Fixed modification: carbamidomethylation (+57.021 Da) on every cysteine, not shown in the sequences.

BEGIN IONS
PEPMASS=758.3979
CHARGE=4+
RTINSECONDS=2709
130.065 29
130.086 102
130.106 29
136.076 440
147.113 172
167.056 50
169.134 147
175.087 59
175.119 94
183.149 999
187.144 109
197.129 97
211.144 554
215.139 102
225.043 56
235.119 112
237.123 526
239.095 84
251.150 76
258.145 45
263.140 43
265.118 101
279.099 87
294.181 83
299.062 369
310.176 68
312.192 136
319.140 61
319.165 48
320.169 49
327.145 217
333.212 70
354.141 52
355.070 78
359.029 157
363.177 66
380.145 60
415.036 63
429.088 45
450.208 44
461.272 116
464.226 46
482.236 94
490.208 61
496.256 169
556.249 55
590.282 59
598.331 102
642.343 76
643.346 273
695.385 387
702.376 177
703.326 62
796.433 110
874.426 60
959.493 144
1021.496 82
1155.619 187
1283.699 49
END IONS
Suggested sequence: IPITYDNGFLFIHTDKPVYTPHQSVK
Estimated confidence: good, 90%
Also possible: nothing close
Calculated monoisotopic mass: 3029.5651 Da; Explained intensity: 70%; Bond coverage: 12 of 25; Source protein: Complement C5 (C5, A0A9L0RMF3); Position in protein: 117-142; Organism: Equus caballus; Measured neutral mass: 3029.562 Da; Order taken from the database: I1-P2, I3-G8, L10-D15, P17-V18, S24-V25
Ions assigned:
147.113: y1
333.212: y3
461.272: y4
598.331: y5
695.385: y6
796.433: y7
959.493: y8
1155.619: y10
1283.699: y11
211.144: b2
874.426: b8
1021.496: b9
130.086: y1-NH3
183.149: a2
169.134: int(PV-CO)
187.144: int(IT-CO)
197.129: int(PV)
215.139: int(IT)
235.119: int(PH)
237.123: int(TY-CO)
251.150: int(IH)
263.140: int(VY)
265.118: int(TY)
279.099: int(YD)
294.181: int(PIT-H2O)
312.192: int(PIT)
319.140: int(NGF)
354.141: int(HTD)
363.177: int(PHQ)
380.145: int(TYD)
450.208: int(PHQS)
464.226: int(TPHQ)
482.236: int(HTDK)
590.282: int(PITYD)
136.076: imm. Y

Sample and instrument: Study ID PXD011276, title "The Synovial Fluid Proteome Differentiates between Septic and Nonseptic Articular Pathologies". Sample organism: Equus caballus. Cleaved with trypsin. MS used: Q Exactive.